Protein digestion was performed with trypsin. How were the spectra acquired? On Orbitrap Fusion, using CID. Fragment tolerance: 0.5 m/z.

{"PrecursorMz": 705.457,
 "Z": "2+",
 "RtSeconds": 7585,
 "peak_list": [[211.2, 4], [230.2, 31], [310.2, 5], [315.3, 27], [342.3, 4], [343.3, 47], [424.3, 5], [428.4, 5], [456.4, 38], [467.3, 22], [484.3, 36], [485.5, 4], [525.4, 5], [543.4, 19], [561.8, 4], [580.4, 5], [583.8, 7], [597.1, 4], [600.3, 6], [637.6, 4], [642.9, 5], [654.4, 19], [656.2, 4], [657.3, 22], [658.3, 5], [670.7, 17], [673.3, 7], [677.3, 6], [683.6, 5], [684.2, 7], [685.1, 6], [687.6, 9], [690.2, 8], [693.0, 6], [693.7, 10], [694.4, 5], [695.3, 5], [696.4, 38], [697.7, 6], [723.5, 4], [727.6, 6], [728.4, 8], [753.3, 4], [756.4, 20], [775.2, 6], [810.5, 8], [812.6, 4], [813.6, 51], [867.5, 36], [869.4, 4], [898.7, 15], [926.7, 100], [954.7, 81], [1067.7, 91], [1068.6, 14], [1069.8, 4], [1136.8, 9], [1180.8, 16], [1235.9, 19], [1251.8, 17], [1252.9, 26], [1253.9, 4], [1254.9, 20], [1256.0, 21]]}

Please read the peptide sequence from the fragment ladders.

The neutral mass calculated from the precursor m/z 705.457 and charge 2+ is 1408.899 Da.

y ladder as read from the C-terminus, with water plus a proton (19.018) as the base:
y? 484.3: +465.3 = residues not identified by this step
y? 654.4: +170.1 = maybe A + V, or G + L/I; order not shown
y? 810.5: +156.1 = maybe R, or G + V; order not shown
y? 867.5: +57.0 = G
y? 954.7: +87.2 = S
y? 1067.7: +113.0 = L/I
From the last y ion to the intact peptide (MH+): 342.2 = L/I with the terminal +229.16

Series: b; read from: N-terminus; start: a proton (1.007):
b1 343.3: +342.3 = L/I with the terminal +229.16
b2 456.4: +113.1 = L/I
b3 543.4: +87.0 = S
b4 600.3: +56.9 = G
b5 657.3: +57.0 = G
b6 756.4: +99.1 = V
b7 813.6: +57.2 = G
b8 926.7: +113.1 = L/I
b10 1136.8: +210.1 = maybe L/I + P; order not shown
b11 1235.9: +99.1 = V
Gap from the last b ion to MH+ - H2O: 156.0 = R

Sequence with mass gaps: [+229.1629]-LLSGGVGL[gap 210.1]VR. Mass does not tell L from I, so L stands for either.

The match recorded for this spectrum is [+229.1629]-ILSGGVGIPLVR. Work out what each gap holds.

The gap of 210.1 is PL, calculated 210.137.
Peptide mass: 1408.897 Da (calculated).

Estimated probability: 99%
Explained peaks:
- 484.3: y4
- 654.4: y6 +GI
- 810.5: y8 +GV
- 867.5: y9 +G
- 954.7: y10 +S
- 1067.7: y11 +L
- 343.3: b1 +[+229.1629]-I
- 456.4: b2 +L
- 543.4: b3 +S
- 600.3: b4 +G
- 657.3: b5 +G
- 756.4: b6 +V
- 813.6: b7 +G
- 926.7: b8 +I
- 1136.8: b10 +PL
- 1235.9: b11 +V
- 467.3: y4-NH3
- 580.4: y5-NH3
- 637.6: y6-NH3
- 525.4: b3-H2O
- 315.3: a1
- 428.4: a2
- 728.4: a6
- 898.7: a8
- 696.4: prec-H2O++
- 485.5: y4 isotope
- 658.3: b5 isotope
- 1068.6: y11 isotope